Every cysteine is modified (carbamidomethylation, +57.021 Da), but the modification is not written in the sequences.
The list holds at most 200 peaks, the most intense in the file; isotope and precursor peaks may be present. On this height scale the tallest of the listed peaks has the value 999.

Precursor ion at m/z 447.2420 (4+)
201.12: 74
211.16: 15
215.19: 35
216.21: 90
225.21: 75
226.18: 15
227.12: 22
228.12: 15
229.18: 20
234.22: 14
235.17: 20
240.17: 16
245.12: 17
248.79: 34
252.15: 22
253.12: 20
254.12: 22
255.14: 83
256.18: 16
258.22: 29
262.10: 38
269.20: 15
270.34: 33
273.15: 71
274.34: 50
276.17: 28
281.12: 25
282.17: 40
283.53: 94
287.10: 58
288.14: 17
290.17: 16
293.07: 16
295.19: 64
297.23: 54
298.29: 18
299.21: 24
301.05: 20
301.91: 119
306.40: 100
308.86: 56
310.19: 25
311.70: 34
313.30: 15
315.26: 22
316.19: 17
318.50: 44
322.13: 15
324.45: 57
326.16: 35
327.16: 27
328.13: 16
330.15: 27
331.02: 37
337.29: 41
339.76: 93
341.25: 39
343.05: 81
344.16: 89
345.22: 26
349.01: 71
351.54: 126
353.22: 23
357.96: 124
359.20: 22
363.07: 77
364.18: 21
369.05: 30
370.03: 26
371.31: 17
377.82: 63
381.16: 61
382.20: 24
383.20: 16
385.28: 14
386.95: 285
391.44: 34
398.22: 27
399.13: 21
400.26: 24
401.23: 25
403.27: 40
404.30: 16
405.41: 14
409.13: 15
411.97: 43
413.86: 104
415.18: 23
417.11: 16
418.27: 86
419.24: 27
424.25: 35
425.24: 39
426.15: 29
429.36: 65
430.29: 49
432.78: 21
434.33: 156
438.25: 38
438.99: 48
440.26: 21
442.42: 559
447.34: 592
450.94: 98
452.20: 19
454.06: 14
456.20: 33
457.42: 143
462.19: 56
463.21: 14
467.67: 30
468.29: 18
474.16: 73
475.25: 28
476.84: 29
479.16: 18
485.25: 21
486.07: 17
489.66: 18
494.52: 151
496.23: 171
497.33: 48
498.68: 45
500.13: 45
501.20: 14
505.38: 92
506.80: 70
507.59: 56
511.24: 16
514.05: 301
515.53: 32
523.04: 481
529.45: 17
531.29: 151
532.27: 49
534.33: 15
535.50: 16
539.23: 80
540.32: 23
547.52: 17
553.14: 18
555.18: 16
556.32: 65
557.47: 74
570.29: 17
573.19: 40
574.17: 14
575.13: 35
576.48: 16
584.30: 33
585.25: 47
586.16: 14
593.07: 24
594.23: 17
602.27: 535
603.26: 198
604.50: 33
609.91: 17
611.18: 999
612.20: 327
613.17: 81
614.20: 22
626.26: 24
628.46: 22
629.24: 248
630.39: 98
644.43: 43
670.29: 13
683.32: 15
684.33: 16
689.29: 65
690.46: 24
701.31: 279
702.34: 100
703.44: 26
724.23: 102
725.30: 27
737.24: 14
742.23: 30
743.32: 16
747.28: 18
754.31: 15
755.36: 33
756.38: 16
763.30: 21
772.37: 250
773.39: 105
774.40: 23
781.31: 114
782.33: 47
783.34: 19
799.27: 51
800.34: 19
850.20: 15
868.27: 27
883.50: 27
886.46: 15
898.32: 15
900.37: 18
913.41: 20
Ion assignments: b5-H2O = 611.18; y5 = 602.27; y10^2 = 523.04; b5-H2O 13C = 612.20; b4 = 514.05; y6 = 701.31; y7 = 772.37; b5 = 629.24; y5 13C = 603.26; b4-H2O = 496.23; y9^2 = 494.52; y4 = 531.29; b7-H2O = 781.31; y7 13C = 773.39; b6-H2O = 724.23; y6 13C = 702.34; b5 13C = 630.39; y8^2 = 450.94; y3 = 418.27; b7 = 799.27; y4 13C = 532.27; b4-H2O 13C = 497.33; y2 = 262.10; y3 13C = 419.24; b7 13C = 800.34
Top hit: ELRDDLGSQAVALRDK (prob. 99%)
Modifications: none | Monoisotopic mass: 1784.9381 Da | Intensity explained: 40% | Cleavages seen: 11 of 15 | Protein: Uncharacterized protein YtxH (ytxH, P40780) | Protein positions: 36-51 | Measured neutral mass: 1784.939 Da

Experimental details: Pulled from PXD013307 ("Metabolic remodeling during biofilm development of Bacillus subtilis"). The sample originates from Bacillus subtilis subsp. subtilis NCIB 3610 = ATCC 6051 = DSM 10. Conditions of this sample: strain: NCIB 3610; material: pellicle biofilm cells; time: 28 h. Enzyme used for proteolysis: trypsin. The experiment used HCD for fragmentation. The fragment scans are low resolution (about ±0.5 m/z).